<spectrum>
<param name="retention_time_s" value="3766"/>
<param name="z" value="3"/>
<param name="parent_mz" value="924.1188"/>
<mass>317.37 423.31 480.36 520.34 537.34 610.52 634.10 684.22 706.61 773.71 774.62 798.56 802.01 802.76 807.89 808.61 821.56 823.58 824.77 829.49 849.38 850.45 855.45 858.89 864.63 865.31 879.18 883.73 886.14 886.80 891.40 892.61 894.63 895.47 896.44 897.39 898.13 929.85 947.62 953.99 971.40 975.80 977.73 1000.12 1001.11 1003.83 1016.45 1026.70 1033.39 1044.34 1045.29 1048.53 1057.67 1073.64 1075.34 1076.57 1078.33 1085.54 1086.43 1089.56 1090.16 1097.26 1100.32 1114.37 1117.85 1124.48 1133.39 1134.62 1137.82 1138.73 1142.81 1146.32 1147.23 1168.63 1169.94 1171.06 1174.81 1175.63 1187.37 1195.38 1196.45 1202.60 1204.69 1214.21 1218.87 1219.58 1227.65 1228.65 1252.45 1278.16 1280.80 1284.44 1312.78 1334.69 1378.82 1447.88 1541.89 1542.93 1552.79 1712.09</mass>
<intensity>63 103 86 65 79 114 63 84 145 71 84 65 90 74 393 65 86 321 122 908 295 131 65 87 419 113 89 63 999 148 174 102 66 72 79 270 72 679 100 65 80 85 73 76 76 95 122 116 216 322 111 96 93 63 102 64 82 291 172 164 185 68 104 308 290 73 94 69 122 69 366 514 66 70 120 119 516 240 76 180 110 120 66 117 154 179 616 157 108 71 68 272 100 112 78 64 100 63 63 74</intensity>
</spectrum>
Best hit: DGLHNM[Oxidation]GGDPITVIDEIRDLLYIGK (confident)
Mods: oxidation on M6; Matched intensity: 48%; Cleavages seen: 18 of 24; Source protein: Complement factor B (CFB, P00751); Specificity: one end was not made by the enzyme; Residues the ladder does not order: G2-L3, P10-V13, E16-I17
Peak labels: 317.37 y3, 423.31 b4, 480.36 y4, 520.34 b5-NH3, 537.34 b5, 610.52 y10(2+), 684.22 b6, 706.61 y6, 798.56 b8, 821.56 y7, 829.49 y22(3+), 886.14 y24(3+), 895.47 b9-H2O, 896.44 b9-NH3, 897.39 b17(2+), 929.85 y16(2+), 975.80 b18(2+), 977.73 y8, 1033.39 b19(2+), 1044.34 y19(2+), 1073.64 y9-NH3, 1089.56 b20(2+), 1117.85 y20(2+), 1146.32 b21(2+), 1174.81 y21(2+), 1202.60 y10-NH3, 1219.58 y10, 1227.65 b22(2+), 1284.44 b23(2+), 1312.78 b24(2+), 1334.69 y11, 1447.88 y12

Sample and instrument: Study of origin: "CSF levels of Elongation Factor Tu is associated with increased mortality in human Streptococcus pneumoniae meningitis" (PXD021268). The origin of the sample is Homo sapiens. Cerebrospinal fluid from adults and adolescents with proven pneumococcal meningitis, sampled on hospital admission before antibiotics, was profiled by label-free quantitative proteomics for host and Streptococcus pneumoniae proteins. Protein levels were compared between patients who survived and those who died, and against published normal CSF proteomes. The sample: material: cerebrospinal fluid; clinical group: pneumococcal meningitis; time: hospital admission, before antibiotics. Enzymatic digestion was performed using trypsin. MS2 spectra: CID, acquired on LTQ Orbitrap. Fragment m/z values are accurate only to about 0.5.